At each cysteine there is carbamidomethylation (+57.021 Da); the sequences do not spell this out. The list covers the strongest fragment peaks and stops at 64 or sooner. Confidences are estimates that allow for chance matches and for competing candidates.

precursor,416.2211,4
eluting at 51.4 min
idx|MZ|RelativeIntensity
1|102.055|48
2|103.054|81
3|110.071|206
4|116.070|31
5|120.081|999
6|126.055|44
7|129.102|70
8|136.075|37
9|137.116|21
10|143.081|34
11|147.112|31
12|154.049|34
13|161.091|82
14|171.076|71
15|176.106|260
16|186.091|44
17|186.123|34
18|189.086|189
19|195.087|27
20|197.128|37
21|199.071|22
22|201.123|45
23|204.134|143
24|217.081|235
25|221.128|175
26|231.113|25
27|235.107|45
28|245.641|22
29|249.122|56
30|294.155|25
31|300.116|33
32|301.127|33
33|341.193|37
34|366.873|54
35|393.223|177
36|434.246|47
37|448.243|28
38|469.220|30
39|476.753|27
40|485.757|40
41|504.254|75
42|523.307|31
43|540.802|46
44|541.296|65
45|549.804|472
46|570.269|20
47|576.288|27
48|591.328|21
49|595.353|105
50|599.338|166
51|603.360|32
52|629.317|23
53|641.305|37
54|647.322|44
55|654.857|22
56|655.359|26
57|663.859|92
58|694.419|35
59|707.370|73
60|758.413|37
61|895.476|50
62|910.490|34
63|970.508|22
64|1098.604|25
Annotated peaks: 120.081 -> F immonium, 549.804 -> y9++, 217.081 -> SE internal, 110.071 -> H immonium, 189.086 -> TS internal, 221.128 -> a2+, 599.338 -> y10++, 204.134 -> y2+, 595.353 -> PIRLD internal, 663.859 -> y11++, 161.091 -> TS-CO internal, 504.254 -> y4+, 707.370 -> y12++, 171.076 -> TS-H2O internal, 129.102 -> y1-H2O+, 541.296 -> y9-NH3++, 249.122 -> b2+, 366.873 -> y9+++, 102.055 -> E immonium, 540.802 -> y9-H2O++, 341.193 -> y3+, 758.413 -> PIRLDY internal, 197.128 -> VP internal, 136.075 -> Y immonium, 186.123 -> y2-H2O+, 301.127 -> YH internal, 147.112 -> y1+, 195.087 -> HG internal, 655.359 -> y11-H2O++ isotope, 231.113 -> b2-H2O+, 1098.604 -> y9+, 199.071 -> SE-H2O internal, 654.857 -> y11-H2O++
Call: FTSEVPIRLDYHGK (confidence 99%)
PTMs: none | Calculated monoisotopic mass: 1660.8573 Da | Precursor error: -1.2 ppm | Explained intensity: 73% | Backbone bonds with an ion: 8 of 13 | From protein: Autophagy-related protein 2 homolog B (ATG2B, Q96BY7) | Measured neutral mass: 1660.855 Da | Order not shown by the fragments: F1-T2, P6-D10

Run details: The sample was sourced from Homo sapiens. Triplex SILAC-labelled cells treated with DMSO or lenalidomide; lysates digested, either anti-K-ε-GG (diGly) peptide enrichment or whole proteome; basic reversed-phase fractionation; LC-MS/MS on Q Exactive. Recorded for this sample: extract: whole proteome; method: triplex SILAC (light/medium/heavy), basic reversed-phase fractionation, Q Exactive; silac mix: light lenalidomide 1 uM, medium lenalidomide 10 uM, heavy DMSO; fraction: 14. The sample was digested using trypsin. MS/MS fragmentation: HCD.